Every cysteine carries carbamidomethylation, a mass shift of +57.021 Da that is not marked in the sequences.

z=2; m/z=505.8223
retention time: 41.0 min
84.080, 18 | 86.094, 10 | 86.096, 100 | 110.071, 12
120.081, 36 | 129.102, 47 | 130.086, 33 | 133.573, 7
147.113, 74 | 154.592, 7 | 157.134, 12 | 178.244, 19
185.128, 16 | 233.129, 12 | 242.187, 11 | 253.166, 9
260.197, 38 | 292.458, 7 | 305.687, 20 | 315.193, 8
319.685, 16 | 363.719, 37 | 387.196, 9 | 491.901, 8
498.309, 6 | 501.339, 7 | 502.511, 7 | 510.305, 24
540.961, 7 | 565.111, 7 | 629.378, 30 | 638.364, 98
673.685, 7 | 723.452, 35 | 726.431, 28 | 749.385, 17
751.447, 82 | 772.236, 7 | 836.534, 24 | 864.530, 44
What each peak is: [(147.113, "y(1)"), (260.197, "y(2)"), (501.339, "y(4)"), (510.305, "b(4)"), (638.364, "b(5)"), (319.685, "b(5)^2+"), (751.447, "b(6)"), (864.530, "b(7)"), (129.102, "y(1)-H2O"), (130.086, "y(1)-NH3"), (242.187, "y(2)-H2O"), (723.452, "a(6)"), (836.534, "a(7)"), (84.080, "Imm-K-NH3"), (86.096, "Imm-L/I")]
Peptide candidates:
* (+26)-LRVDQILK (tentative)

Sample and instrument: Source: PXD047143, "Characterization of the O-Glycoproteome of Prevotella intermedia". The material is from Prevotella intermedia ATCC 25611 = DSM 20706. Recorded for this sample: strain: ATCC 25611. Cleaved with trypsin. Which instrument? Orbitrap Fusion Lumos.